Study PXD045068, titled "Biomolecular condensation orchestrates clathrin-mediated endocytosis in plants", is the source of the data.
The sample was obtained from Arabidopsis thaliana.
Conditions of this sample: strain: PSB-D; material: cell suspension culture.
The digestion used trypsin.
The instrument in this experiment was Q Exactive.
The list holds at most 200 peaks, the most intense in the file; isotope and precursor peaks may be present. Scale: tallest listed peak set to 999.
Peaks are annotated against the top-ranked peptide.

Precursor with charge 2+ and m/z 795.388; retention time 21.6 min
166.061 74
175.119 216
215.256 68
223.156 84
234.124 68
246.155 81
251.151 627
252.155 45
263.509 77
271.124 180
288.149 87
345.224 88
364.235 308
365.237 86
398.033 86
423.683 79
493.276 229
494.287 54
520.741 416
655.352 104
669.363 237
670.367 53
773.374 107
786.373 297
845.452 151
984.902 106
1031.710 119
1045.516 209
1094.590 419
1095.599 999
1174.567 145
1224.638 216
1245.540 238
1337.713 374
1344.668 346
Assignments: 175.119 (y1 +R), 246.155 (y2 +A), 345.224 (y3 +V), 845.452 (y8), 1045.516 (y10 +AE), 1174.567 (y11 +E), 288.149 (b2 +MR), 1245.540 (b11), 271.124 (b2-NH3), 786.373 (precursor-H2O 2+)
Best hit: MRQEAEAQATEVAR
P(correct): 0.99
Alternative assignments: none
Mods: none; Elemental formula: C63H108N22O24S; Monoisotopic mass: 1588.7628 Da; Matched intensity: 24%; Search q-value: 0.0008; Organism: Arabidopsis thaliana